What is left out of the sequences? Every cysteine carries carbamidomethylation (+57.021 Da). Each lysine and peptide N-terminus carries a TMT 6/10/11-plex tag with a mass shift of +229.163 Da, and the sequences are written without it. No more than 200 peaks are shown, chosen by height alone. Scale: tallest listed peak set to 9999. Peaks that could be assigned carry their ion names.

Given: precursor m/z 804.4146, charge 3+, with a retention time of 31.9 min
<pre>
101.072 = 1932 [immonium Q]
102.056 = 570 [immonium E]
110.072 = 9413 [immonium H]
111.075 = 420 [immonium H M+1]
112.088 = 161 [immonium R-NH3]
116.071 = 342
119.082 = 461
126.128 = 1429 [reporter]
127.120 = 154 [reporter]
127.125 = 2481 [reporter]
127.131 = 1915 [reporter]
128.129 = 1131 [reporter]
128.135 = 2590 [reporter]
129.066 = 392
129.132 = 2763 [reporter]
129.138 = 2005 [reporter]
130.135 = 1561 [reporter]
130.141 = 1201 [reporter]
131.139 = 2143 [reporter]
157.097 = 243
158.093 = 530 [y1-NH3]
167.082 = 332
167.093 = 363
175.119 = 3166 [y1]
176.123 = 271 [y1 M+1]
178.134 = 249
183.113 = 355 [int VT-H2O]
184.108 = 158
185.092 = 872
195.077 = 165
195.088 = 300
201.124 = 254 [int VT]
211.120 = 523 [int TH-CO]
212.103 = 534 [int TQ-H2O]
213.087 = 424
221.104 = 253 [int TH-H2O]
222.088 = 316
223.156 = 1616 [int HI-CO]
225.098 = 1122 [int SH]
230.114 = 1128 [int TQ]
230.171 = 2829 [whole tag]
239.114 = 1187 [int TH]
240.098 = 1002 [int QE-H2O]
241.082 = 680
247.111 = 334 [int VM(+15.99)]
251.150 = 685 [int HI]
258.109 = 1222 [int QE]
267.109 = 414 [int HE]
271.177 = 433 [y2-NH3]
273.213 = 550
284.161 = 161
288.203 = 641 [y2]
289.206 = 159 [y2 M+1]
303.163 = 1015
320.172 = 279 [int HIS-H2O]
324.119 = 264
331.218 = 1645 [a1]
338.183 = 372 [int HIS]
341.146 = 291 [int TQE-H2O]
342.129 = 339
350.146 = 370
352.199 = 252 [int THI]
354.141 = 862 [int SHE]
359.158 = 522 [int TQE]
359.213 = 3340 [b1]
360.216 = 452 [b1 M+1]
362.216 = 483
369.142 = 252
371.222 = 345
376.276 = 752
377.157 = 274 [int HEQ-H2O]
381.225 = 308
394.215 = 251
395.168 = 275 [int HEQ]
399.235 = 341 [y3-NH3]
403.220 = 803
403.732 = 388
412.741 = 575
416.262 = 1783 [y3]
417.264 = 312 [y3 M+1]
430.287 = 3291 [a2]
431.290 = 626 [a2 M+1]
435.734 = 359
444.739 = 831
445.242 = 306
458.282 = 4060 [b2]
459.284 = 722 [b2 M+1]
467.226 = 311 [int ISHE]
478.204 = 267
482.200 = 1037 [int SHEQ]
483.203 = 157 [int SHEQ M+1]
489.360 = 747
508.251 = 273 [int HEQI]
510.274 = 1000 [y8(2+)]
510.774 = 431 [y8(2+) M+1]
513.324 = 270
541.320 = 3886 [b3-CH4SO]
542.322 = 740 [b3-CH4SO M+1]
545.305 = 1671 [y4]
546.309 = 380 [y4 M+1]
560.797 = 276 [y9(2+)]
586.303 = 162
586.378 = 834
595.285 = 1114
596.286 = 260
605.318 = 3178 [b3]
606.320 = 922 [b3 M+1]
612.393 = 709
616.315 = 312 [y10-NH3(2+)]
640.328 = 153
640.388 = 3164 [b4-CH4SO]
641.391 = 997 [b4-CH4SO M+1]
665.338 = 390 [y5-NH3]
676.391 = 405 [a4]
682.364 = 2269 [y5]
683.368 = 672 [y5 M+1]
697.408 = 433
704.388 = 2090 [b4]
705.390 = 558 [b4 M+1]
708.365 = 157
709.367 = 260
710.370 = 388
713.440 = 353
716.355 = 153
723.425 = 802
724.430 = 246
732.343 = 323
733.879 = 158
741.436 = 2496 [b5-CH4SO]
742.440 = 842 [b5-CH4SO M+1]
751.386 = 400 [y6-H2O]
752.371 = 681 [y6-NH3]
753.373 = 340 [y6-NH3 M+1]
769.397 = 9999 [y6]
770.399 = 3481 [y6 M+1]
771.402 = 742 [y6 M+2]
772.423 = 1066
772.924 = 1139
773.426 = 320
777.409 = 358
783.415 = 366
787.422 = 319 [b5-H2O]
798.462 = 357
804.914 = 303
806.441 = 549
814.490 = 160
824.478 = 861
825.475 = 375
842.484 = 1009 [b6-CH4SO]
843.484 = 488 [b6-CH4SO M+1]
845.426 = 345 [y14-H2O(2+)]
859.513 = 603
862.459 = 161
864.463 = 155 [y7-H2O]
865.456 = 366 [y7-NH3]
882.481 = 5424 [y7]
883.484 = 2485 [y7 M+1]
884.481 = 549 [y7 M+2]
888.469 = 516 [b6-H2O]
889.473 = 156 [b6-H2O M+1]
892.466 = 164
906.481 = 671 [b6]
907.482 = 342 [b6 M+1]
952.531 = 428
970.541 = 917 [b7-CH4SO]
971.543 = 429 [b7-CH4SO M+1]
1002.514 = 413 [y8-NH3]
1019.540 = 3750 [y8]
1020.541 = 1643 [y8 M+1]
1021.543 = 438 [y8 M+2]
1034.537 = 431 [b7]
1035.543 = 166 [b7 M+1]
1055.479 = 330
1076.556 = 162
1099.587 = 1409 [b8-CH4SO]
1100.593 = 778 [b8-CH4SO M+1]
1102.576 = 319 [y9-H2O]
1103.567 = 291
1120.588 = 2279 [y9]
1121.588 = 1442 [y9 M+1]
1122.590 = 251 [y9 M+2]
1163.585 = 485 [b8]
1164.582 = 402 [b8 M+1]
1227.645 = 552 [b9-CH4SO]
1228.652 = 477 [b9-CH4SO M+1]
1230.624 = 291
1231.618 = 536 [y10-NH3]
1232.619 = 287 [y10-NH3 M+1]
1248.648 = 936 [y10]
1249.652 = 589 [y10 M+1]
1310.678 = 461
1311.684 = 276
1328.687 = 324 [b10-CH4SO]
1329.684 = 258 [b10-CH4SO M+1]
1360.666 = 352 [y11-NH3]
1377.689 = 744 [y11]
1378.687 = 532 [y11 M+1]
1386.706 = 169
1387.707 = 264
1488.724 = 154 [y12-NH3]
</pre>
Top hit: EVM(+15.99)VTTQEQTHISHEQIR [0.99]
Modified residues: oxidation on M3; Bonds covered: 16 of 17; Protein's organism: Mus musculus; Residues whose order the peaks leave open: none

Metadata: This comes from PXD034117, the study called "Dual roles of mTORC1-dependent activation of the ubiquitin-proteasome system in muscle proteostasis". Biological source: Mus musculus. The sample: material: skeletal muscle. The digesting enzyme was trypsin. Data acquired on Q Exactive HF.